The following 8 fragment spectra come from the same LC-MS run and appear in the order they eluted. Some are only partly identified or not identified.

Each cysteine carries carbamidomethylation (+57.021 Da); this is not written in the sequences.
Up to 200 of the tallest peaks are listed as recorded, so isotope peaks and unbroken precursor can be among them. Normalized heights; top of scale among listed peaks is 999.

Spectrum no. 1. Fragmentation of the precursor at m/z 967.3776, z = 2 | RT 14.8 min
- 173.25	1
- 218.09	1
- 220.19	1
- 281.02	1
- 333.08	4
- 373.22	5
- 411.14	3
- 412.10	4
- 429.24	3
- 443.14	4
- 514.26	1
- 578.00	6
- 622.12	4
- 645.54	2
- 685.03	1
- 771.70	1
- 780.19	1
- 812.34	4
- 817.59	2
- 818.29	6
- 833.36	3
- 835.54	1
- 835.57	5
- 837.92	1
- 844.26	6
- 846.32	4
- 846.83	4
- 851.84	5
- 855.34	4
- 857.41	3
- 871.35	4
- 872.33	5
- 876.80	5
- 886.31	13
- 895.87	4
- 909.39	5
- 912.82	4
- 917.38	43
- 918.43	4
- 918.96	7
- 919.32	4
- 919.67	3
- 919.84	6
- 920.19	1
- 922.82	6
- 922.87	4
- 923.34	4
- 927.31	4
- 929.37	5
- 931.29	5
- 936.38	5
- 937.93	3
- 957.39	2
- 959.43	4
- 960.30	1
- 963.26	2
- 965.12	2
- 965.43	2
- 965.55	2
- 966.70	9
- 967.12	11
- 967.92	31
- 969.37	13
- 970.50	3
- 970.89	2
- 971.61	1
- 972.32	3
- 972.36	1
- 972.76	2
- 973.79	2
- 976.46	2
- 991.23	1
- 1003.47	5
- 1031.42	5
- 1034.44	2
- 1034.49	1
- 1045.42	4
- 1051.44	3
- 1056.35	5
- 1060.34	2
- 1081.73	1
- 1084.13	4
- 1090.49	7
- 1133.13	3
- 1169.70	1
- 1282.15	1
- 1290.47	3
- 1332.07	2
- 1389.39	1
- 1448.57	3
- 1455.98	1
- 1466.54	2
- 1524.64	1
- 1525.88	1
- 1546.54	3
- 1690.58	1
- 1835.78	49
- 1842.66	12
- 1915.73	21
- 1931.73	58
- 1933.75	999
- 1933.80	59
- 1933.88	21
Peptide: SRSTCGDSEVEEES[Phospho]PGK - very low, 30%; alternatively S[Phospho]RSTCGDSEVEEESPGK - very low, 10%; alternatively SRSTCGDS[Phospho]EVEEESPGK - very low, 10%; alternatively SRS[Phospho]TCGDSEVEEESPGK - very low, 5%
The peaks do not settle the modification site.
Peak assignments, taking the likeliest candidate:
| m/z | ion |
|---|---|
| 1933.75 | precursor |
| 936.38 | y8-H2O |
| 1448.57 | b13-H2O |
| 1690.58 | y15 |

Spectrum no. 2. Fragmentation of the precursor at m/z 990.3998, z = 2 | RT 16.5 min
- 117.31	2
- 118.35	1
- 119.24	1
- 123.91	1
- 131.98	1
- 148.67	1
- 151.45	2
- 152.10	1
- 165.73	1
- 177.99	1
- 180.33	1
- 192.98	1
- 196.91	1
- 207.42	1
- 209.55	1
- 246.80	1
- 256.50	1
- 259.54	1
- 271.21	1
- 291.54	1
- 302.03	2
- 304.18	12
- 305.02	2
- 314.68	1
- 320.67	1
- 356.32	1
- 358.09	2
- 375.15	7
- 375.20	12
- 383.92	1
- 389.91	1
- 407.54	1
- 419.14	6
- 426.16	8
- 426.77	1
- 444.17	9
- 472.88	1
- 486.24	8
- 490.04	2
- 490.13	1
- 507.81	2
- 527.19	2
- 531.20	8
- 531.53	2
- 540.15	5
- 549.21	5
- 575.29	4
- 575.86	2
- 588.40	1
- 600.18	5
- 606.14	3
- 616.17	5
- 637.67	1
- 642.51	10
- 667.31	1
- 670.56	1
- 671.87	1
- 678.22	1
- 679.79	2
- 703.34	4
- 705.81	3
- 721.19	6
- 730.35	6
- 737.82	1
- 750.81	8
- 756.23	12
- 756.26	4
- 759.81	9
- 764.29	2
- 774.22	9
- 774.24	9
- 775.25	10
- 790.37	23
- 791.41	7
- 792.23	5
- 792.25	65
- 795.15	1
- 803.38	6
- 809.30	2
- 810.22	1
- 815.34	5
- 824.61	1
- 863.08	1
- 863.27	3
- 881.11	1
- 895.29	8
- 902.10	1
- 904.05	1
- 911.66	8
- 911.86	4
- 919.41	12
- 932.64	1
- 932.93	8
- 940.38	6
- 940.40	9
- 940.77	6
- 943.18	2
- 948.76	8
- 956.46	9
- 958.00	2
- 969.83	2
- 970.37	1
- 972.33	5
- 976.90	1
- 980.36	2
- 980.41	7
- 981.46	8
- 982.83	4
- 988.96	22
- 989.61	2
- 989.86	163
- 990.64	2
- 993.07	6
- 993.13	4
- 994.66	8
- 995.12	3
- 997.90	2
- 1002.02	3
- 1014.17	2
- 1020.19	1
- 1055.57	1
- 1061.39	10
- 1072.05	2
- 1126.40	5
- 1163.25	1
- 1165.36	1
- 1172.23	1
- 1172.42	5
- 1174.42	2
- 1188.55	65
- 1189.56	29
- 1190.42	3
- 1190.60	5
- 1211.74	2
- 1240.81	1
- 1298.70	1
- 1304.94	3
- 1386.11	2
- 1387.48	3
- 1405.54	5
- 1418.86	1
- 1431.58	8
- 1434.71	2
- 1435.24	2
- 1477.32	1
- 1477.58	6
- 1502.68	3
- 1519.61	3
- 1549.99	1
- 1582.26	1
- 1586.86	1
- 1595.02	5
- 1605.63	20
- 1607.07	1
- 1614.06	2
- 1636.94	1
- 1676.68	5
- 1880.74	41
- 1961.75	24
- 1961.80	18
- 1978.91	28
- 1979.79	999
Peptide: ASSESSY[Phospho]PTAESQAEAER - moderate, 75%; alternatively ASSESS[Phospho]YPTAESQAEAER - very low, 10%
The peaks do not settle the modification site.
Peak assignments, taking the likeliest candidate:
| m/z | ion |
|---|---|
| 1979.79 | precursor |
| 792.25 | b7 |
| 1188.55 | y11 |
| 1189.56 | y11 iso1 |
| 790.37 | y7 |
| 1605.63 | y14 |
| 375.20 | y3 |
| 919.41 | y8 |
| 1061.39 | b10 |
| 444.17 | b5-H2O |
| 774.24 | b7-H2O |
| 759.81 | y13²⁺ |
| 486.24 | y4-H2O |
| 750.81 | y13-H2O²⁺ |
| 1431.58 | y12 |
| 531.20 | b6-H2O |
| 375.15 | b4 |
| 1405.54 | b13 |
| 972.33 | b9-H2O |
| 1172.42 | b11-H2O |
| 549.21 | b6 |
| 575.29 | y5 |
| 703.34 | y6 |
| 1387.48 | b13-H2O |
| 1190.42 | b11 |

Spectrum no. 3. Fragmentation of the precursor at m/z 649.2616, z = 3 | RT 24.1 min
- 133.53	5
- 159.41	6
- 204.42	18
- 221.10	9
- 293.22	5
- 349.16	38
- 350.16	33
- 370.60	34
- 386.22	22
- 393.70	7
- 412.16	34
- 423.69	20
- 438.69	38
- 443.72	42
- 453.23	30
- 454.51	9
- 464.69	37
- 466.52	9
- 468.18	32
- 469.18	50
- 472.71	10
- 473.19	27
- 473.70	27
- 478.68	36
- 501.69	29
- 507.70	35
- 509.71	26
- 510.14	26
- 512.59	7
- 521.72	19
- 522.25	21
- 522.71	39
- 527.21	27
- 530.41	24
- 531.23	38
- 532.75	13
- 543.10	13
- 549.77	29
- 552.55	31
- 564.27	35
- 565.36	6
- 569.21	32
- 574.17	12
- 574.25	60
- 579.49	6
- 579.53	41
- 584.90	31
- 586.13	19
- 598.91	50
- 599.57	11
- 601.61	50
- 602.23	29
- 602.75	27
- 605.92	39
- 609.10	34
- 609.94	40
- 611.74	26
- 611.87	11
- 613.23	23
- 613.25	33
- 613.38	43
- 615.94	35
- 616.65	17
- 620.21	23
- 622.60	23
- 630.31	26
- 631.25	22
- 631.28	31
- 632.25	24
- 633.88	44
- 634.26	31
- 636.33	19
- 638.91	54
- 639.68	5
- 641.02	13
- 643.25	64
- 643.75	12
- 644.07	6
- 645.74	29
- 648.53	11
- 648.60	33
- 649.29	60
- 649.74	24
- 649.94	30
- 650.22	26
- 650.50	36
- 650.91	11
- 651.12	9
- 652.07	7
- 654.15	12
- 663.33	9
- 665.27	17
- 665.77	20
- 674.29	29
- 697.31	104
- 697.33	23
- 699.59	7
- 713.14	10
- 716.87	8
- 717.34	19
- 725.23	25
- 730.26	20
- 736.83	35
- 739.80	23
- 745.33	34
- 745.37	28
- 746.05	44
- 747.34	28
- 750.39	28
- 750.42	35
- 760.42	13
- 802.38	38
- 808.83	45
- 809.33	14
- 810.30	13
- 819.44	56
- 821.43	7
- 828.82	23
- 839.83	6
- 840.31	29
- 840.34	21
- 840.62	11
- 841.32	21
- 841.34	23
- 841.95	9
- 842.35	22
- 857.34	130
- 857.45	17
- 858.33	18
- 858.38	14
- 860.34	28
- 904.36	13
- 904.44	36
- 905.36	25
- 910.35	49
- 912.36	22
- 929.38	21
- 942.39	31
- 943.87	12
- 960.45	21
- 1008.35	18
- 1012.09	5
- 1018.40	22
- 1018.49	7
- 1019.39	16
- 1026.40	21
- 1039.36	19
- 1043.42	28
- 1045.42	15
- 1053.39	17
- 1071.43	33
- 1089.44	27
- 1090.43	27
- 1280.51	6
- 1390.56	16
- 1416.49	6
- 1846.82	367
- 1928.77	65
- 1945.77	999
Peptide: DGTGHYLCNACGLY[Phospho]HK - high, 90%
Modifications: phosphorylation on Y14
Bonds covered: 7 of 15
Order not fixed by the main ion series: D1-H5, L7-C8, G12-L13, Y14-K16
Peak assignments:
| m/z | ion |
|---|---|
| 1945.77 | precursor |
| 857.34 | y6 |
| 697.31 | y5 |
| 643.25 | precursor-H2O³⁺ |
| 349.16 | y5²⁺ |
| 464.69 | y7²⁺ |
| 1071.43 | b10-H2O |
| 468.18 | b5 |
| 840.31 | y6-NH3 |
| 1089.44 | b10 |
| 1090.43 | b10 iso1 |
| 527.21 | y3 |
| 509.71 | b9²⁺ |
| 739.80 | y11²⁺ |
| 613.23 | b6-H2O |
| 1018.40 | b9 |
| 631.25 | b6 |
| 841.32 | y6-NH3 iso1 |
| 521.72 | y8²⁺ |
| 904.36 | b8 |

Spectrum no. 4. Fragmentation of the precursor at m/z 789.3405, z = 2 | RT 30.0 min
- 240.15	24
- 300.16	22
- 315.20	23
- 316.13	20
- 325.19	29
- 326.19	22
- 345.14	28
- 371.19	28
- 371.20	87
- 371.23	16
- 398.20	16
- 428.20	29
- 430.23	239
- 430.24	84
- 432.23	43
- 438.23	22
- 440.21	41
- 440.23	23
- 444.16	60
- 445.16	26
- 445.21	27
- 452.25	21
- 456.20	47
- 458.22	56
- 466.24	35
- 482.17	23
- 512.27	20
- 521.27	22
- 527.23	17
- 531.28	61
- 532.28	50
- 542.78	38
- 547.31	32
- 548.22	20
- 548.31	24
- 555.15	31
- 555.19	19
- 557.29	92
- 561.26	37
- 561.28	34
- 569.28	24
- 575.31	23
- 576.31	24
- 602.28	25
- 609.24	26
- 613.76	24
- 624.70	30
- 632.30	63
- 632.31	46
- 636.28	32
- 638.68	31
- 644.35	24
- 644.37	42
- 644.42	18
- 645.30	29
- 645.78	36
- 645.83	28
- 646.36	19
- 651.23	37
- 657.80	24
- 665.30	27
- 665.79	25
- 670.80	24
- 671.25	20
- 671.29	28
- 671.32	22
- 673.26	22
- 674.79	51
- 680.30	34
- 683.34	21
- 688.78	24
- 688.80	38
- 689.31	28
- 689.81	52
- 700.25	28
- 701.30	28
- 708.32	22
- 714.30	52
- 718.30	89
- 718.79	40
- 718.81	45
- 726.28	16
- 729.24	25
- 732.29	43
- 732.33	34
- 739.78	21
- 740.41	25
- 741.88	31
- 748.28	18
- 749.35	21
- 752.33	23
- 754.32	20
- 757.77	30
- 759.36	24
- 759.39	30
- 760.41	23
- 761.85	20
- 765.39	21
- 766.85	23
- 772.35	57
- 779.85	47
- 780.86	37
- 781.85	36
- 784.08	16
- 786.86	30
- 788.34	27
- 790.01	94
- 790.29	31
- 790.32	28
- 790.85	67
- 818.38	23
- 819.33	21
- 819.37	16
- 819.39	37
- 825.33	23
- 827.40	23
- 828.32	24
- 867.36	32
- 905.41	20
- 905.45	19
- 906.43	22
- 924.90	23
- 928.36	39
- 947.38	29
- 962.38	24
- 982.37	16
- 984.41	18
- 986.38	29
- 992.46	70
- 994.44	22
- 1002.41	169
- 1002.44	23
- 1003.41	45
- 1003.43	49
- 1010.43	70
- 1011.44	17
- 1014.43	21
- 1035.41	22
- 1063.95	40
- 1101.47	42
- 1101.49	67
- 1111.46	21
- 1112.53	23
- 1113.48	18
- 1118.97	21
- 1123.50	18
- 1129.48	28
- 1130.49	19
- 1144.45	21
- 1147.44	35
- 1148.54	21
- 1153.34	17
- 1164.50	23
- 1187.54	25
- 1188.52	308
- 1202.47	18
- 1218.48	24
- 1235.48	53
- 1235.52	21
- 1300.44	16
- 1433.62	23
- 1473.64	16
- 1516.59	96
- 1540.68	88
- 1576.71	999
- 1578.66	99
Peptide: AASIY[Phospho]SSWAEEQR - high, 90%
Modifications: phosphorylation on Y5
Bonds covered: 9 of 12
Order not fixed by the main ion series: E11-R13
Peak assignments:
| m/z | ion |
|---|---|
| 718.30 | y11²⁺ |
| 992.46 | y8 |
| 632.30 | y5 |
| 1235.48 | y9 |
| 674.79 | y10²⁺ |
| 432.23 | y3 |
| 718.79 | y11²⁺ iso1 |
| 928.36 | b8-H2O |
| 561.26 | y4 |
| 325.19 | b4-H2O |
| 609.24 | y9-H2O²⁺ |
| 665.79 | y10-H2O²⁺ |
| 818.38 | y6 |
| 673.26 | b6 |
| 905.41 | y7 |

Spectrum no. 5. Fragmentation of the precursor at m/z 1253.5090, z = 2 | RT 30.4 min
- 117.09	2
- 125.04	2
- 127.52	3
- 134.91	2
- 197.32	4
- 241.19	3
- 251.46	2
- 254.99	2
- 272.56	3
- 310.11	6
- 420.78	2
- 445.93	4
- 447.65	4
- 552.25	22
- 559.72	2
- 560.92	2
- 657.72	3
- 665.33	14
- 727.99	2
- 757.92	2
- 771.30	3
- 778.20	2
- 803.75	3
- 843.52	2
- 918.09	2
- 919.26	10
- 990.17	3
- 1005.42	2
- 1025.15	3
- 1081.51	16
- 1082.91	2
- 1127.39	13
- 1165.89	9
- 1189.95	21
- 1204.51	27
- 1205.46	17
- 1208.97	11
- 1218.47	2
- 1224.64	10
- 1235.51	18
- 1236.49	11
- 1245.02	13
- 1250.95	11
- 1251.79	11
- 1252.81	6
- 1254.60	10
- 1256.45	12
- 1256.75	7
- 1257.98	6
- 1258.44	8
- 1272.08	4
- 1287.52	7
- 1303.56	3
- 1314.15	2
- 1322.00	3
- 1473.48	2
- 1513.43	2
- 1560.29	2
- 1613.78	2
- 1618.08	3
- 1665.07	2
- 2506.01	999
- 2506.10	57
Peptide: not identified

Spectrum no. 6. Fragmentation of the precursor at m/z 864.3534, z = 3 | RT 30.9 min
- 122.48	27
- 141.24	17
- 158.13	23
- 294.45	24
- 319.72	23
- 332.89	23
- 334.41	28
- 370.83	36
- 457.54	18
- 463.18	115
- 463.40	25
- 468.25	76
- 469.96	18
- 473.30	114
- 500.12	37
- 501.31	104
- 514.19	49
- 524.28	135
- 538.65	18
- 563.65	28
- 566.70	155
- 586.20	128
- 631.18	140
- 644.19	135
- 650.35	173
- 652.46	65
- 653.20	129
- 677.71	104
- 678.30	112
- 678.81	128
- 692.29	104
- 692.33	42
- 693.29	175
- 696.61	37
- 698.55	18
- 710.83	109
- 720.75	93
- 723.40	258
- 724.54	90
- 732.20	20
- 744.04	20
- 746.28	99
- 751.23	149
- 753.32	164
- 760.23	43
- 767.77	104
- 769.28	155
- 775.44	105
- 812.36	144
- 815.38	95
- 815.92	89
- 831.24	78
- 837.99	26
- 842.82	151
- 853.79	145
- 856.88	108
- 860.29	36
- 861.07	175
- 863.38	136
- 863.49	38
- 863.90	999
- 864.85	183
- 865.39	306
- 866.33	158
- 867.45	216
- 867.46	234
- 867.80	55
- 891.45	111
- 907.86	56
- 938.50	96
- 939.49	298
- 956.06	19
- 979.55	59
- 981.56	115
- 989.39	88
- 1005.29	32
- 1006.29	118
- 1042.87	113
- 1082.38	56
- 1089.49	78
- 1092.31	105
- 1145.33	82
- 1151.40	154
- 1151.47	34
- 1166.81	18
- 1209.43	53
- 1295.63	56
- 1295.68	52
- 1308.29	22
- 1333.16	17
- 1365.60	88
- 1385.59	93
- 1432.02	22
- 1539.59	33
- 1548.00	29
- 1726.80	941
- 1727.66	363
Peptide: Y[Phospho]SQGDDDGSSSSGGSSVAGSQSTLFK - low, 50%
Peak assignments:
| m/z | ion |
|---|---|
| 723.40 | y6 |
| 867.46 | y8 |
| 631.18 | b5 |
| 1092.31 | b10 |
| 938.50 | y9 |
| 1005.29 | b9 |

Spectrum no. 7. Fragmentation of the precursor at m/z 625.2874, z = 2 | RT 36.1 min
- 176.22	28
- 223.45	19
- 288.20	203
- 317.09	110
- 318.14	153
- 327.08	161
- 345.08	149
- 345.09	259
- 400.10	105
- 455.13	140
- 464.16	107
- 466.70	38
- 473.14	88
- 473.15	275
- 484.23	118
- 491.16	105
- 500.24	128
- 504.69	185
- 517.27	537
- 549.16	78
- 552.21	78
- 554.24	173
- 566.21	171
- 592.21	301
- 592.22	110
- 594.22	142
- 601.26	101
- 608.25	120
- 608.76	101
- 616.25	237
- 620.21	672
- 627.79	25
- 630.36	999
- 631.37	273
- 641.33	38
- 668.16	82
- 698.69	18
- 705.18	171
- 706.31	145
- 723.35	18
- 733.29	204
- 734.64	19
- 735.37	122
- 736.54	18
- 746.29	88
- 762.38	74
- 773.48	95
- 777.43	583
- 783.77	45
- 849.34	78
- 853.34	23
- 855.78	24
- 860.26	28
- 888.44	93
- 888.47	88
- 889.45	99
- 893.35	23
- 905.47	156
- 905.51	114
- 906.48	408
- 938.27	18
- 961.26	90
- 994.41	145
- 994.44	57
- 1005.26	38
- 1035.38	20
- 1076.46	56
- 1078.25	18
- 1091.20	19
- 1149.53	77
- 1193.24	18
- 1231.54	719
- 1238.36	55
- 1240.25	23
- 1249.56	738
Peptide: TY[Phospho]QFLNDIR - very high, 98%
Modifications: phosphorylation on Y2
Bonds covered: 5 of 8
Order not fixed by the main ion series: T1-Y2, N6-D7, I8-R9
Peak assignments:
| m/z | ion |
|---|---|
| 630.36 | y5 |
| 1249.56 | precursor |
| 620.21 | b4 |
| 777.43 | y6 |
| 517.27 | y4 |
| 592.21 | a4 |
| 345.09 | b2 |
| 733.29 | b5 |
| 288.20 | y2 |
| 327.08 | b2-H2O |
| 905.47 | y7 |
| 455.13 | b3-H2O |
| 500.24 | y4-NH3 |
| 317.09 | a2 |
| 473.14 | b3 |
| 888.47 | y7-NH3 |

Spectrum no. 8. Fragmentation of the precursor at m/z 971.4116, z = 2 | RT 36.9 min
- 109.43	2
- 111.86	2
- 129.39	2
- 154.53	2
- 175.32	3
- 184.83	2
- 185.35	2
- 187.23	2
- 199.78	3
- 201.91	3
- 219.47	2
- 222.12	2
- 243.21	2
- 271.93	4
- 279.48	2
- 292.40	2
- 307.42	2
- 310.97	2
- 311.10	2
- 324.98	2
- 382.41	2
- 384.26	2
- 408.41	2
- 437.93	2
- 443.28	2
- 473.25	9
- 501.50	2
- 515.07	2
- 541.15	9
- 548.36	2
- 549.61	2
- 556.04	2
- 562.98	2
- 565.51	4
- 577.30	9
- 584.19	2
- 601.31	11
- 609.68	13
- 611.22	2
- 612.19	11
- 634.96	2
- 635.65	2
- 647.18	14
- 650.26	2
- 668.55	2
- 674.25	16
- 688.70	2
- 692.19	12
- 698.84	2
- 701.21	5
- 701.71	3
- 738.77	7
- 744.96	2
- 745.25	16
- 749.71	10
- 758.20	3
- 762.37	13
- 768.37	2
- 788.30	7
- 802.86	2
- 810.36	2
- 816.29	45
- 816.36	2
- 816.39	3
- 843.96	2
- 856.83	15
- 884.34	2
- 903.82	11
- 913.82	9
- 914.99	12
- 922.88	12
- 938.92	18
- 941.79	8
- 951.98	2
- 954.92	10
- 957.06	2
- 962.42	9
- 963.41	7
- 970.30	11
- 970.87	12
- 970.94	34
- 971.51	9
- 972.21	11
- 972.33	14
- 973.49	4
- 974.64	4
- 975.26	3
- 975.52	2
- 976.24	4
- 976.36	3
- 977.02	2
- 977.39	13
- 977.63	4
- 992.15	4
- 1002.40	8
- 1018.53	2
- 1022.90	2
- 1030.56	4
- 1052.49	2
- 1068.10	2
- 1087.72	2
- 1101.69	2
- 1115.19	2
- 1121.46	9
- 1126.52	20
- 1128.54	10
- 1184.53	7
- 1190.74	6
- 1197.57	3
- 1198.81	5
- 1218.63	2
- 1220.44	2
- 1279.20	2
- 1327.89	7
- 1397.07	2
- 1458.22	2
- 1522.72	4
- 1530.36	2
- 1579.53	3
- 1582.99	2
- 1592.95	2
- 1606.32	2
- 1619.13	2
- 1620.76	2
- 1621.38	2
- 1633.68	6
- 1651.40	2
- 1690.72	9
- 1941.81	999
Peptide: HDS[Phospho]PDLAPNVTYS[Phospho]LPR - very low, 25%; alternatively HDS[Phospho]PDLAPNVTY[Phospho]SLPR - very low, 20%; alternatively HDS[Phospho]PDLAPNVT[Phospho]YSLPR - very low, 10%
The peaks do not settle the modification site.
Peak assignments, taking the likeliest candidate:
| m/z | ion |
|---|---|
| 1941.81 | precursor |
| 816.29 | b7 |
| 1126.52 | y9 |
| 745.25 | b6 |
| 962.42 | precursor-H2O²⁺ |
| 788.30 | a7 |
| 1522.72 | y13 |
| 1197.57 | y10 |
| 816.36 | y6 |
| 884.34 | b15²⁺ |

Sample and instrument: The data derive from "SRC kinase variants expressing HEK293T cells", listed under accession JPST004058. Sample source (organism): Homo sapiens. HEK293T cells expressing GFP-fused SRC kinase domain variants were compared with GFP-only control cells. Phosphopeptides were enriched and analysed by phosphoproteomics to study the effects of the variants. The protein sample was treated with trypsin for digestion.